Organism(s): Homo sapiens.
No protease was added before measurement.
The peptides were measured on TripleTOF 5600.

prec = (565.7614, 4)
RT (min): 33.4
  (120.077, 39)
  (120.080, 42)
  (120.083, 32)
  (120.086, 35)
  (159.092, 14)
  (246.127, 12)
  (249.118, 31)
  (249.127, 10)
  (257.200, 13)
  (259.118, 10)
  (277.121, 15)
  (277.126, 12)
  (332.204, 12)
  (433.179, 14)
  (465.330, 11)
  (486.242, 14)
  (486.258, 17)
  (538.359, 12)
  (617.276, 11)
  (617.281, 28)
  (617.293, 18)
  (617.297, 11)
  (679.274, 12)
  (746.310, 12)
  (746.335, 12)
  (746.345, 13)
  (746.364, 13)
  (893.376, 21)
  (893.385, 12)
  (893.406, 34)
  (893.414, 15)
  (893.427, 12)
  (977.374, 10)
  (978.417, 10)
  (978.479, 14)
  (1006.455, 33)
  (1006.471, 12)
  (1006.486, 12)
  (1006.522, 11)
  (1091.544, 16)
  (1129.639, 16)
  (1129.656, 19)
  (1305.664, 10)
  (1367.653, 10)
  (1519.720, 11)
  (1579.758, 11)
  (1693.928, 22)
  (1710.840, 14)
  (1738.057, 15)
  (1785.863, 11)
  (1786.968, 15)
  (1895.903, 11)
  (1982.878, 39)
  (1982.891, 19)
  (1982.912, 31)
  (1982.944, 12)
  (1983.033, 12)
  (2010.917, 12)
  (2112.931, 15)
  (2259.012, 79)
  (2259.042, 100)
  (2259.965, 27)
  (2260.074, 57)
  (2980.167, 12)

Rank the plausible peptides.
FESWMHHWLLFEMSRHS
Assignment confidence: 99%

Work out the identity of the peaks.
486.242: y(4) | 617.281: y(5) | 746.335: y(6) | 893.385: y(7) | 1006.471: y(8) | 1305.664: y(10) | 1579.758: y(12) | 1710.840: y(13) | 2112.931: y(16) | 277.121: b(2) | 1367.653: b(10) | 259.118: b(2)-H2O | 249.127: a(2) | 120.080: immonium F | 159.092: immonium W

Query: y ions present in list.
y4, y5, y6, y7, y8, y10, y12, y13 and y16.

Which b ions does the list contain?
b2 and b10.

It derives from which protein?
HLA class II histocompatibility antigen gamma chain (CD74, P04233), residues 181 to 197.